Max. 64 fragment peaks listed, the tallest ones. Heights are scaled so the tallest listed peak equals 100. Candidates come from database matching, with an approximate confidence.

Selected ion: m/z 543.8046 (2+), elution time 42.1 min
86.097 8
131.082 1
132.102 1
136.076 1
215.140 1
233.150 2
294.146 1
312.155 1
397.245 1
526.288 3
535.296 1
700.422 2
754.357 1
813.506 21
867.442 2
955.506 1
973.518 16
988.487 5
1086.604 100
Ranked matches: {"SADGRRQLAL": 0.60}
Measured neutral mass: 1085.595 Da
Peak annotations: 86.097: L/I immonium, 131.082: a2, 132.102: y1, 535.296: precursor-NH3++, 754.357: b7-NH3, 813.506: y7, 867.442: b8-NH3, 955.506: b9, 1086.604: precursor

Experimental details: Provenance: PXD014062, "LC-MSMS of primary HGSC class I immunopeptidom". The biological source of the sample is Homo sapiens. Recorded for this sample: material: ovarian tumor tissue; clinical group: high-grade serous ovarian carcinoma; extract: MHC class I immunoprecipitated peptides (W6/32). The experiment did not involve protease digestion of the sample. The measurements were made on Q Exactive HF.